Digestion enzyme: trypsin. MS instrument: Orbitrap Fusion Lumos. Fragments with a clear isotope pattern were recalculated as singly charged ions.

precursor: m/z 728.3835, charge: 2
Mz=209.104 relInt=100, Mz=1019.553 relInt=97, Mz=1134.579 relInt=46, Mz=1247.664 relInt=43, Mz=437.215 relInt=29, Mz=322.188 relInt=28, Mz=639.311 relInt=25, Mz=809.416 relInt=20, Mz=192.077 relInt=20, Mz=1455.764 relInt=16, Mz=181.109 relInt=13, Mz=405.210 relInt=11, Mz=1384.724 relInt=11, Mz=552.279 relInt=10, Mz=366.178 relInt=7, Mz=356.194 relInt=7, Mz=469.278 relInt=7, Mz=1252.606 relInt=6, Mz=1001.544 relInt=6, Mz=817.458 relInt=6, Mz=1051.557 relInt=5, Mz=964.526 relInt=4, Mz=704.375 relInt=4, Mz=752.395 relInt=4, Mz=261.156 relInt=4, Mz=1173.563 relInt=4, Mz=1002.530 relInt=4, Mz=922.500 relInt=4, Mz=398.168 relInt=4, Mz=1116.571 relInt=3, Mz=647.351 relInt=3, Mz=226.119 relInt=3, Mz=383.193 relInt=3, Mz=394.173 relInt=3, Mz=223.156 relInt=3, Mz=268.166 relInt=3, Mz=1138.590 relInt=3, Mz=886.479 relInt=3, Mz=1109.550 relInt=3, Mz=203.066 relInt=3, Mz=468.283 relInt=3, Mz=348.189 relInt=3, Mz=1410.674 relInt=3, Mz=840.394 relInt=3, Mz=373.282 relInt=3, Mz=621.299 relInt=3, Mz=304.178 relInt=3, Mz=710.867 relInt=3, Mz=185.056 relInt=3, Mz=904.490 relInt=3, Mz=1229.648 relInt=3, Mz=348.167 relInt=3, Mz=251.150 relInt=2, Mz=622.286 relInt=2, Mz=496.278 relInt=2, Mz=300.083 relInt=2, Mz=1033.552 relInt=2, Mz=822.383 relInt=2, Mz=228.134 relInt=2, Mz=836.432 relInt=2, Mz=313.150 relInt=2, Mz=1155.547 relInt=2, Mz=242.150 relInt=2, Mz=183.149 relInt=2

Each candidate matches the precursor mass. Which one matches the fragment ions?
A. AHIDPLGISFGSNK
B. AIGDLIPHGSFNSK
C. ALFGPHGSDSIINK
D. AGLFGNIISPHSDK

Option A: AHIDPLGISFGSNK.

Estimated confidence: confident
Fragment matches:
261.156  y2
348.189  y3
405.210  y4
552.279  y5
639.311  y6
752.395  y7
809.416  y8
922.500  y9
1019.553  y10
1134.579  y11
1247.664  y12
1384.724  y13
209.104  b2
322.188  b3
437.215  b4
647.351  b6
704.375  b7
817.458  b8
904.490  b9
1051.557  b10
621.299  y6-H2O
622.286  y6-NH3
1001.544  y10-H2O
1002.530  y10-NH3
1116.571  y11-H2O
1229.648  y12-H2O
304.178  b3-H2O
886.479  b9-H2O
1033.552  b10-H2O
181.109  a2
1455.764  precursor
223.156  int(HI-CO)
251.150  int(HI)
268.166  int(PLG)
366.178  int(HID)
383.193  int(DPLG)
468.283  int(PLGIS)